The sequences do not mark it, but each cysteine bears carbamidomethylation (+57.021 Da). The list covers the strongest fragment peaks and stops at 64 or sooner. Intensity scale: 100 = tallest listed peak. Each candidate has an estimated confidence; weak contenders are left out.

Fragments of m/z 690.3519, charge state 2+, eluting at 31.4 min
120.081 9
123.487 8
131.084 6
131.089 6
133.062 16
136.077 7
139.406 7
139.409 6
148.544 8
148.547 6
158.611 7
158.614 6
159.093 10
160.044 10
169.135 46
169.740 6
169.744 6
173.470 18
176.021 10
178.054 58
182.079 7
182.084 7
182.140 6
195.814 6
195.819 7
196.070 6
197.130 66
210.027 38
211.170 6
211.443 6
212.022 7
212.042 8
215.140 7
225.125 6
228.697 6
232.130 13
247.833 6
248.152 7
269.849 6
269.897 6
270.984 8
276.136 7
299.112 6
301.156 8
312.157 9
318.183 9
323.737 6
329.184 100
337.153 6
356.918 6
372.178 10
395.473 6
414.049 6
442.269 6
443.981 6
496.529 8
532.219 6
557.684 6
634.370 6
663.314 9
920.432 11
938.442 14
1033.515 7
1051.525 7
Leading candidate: SGGYQGIGFAIPVN (prob. 90%)
Elemental formula: C63H94N16O19
Monoisotopic mass: 1378.6881 Da
Precursor error: +0.8 ppm
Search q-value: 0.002
Source protein: Probable periplasmic serine endoprotease DegP-like (degP, Q1Q2D9)
Position in protein: 277-290
Organism: Kuenenia stuttgartiensis
Peptide ends: one end was not made by the enzyme
Order not shown by the fragments: S1-I7, G8-A10
Marked peaks: 120.081 imm(F) | 133.062 y1 | 136.077 imm(Y) | 232.130 y2 | 276.136 GFA internal | 312.157 y3-NH3 | 318.183 IGF internal | 329.184 y3 | 442.269 y4 | 532.219 b6-H2O | 663.314 b7 | 920.432 b10-H2O | 938.442 b10 | 1033.515 b11-H2O | 1051.525 b11

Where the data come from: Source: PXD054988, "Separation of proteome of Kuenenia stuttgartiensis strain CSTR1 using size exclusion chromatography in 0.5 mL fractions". The sample originates from Candidatus Kuenenia stuttgartensis. Digested with trypsin. Fragmentation: HCD; instrument: Orbitrap Fusion.